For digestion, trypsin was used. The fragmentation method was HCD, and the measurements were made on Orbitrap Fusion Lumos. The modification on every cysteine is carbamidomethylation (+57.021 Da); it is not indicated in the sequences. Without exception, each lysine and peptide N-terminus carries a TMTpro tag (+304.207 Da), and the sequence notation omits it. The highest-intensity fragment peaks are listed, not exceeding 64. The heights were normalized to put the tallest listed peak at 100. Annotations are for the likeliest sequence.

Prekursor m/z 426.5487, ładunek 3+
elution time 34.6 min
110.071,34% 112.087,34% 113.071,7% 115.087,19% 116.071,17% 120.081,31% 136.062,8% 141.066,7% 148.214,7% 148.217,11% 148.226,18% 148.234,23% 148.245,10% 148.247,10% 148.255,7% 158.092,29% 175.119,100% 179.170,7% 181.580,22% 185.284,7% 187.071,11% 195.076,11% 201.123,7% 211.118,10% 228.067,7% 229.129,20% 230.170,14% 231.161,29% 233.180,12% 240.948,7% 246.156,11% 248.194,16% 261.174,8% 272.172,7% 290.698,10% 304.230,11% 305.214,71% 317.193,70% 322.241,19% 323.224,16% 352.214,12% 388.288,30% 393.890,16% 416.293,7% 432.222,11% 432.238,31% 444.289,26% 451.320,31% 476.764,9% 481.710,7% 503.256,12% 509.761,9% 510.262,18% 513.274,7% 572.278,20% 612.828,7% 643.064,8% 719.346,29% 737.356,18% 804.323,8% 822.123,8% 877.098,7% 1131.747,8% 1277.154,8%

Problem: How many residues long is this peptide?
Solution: A total of 8 residues.

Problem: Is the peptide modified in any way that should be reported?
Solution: Yep: phosphorylation on S3.

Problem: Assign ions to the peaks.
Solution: 175.119 -> y1+ | 305.214 -> intact tag | 317.193 -> y3+ | 112.087 -> immonium R-NH3 | 120.081 -> immonium F | 432.238 -> b5-H3PO4++ | 158.092 -> y1-NH3+ | 231.161 -> b1++ | 719.346 -> y7-H3PO4+ | 572.278 -> y6-H3PO4+ | 229.129 -> y2-NH3+ | 393.890 -> parent-H3PO4+++ | 503.256 -> y5+ | 432.222 -> y4+ | 246.156 -> y2+

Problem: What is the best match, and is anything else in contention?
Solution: RFS[Phospho]ADAAR
How sure: very high, 99%
Next best: nothing close

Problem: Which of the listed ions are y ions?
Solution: y1, y2, y3, y4 and y5.

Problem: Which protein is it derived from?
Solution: Probable ATP-dependent RNA helicase DDX52 (DDX52, Q9Y2R4), residues 20 to 27.

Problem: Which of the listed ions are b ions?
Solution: b1.